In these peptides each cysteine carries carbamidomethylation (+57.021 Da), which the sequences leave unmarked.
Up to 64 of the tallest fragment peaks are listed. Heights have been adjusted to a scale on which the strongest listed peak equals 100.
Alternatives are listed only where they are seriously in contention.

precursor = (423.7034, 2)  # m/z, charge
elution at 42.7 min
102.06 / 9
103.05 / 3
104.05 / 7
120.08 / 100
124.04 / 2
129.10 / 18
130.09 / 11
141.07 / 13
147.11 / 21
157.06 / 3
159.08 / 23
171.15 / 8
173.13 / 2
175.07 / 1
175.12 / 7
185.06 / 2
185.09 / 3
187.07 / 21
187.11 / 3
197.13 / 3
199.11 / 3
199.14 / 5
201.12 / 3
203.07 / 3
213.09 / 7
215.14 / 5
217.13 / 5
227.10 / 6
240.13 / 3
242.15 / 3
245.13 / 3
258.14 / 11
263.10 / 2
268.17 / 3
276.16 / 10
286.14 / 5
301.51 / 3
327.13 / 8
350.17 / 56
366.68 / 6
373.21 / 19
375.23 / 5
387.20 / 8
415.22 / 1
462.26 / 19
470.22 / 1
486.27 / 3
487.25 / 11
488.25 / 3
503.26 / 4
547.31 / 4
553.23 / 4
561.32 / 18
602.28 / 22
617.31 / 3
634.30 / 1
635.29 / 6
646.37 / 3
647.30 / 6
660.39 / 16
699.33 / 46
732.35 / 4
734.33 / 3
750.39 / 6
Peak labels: 147.11 is y1 +K, 276.16 is y2 +E, 373.21 is y3 +P, 487.25 is y4 +N, 602.28 is y5 +D, 699.33 is y6 +P, 350.17 is y6(2+), 245.13 is b2 +FP, 129.10 is y1-H2O, 130.09 is y1-NH3, 258.14 is y2-H2O, 470.22 is y4-NH3, 217.13 is a2, 185.09 is PD-CO internal, 199.11 is PE-CO internal, 213.09 is PD internal, 227.10 is PE internal, 327.13 is PDN internal, 553.23 is PDNPE internal, 102.06 is Imm-E, 120.08 is Imm-F
Plausible peptides:
1. FPDNPEK, 0.99
Molecular formula: C38H55N9O13 | Theoretical neutral mass: 845.3919 Da | Precursor error: +0.4 ppm | Explained intensity: 60% | Measured neutral mass: 845.392 Da

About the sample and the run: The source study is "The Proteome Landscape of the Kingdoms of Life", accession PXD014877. The sample: organism: Gallus gallus; fraction: high-pH fraction 7. Enzyme used for proteolysis: trypsin. Acquisition details: instrument Q Exactive, fragmentation HCD.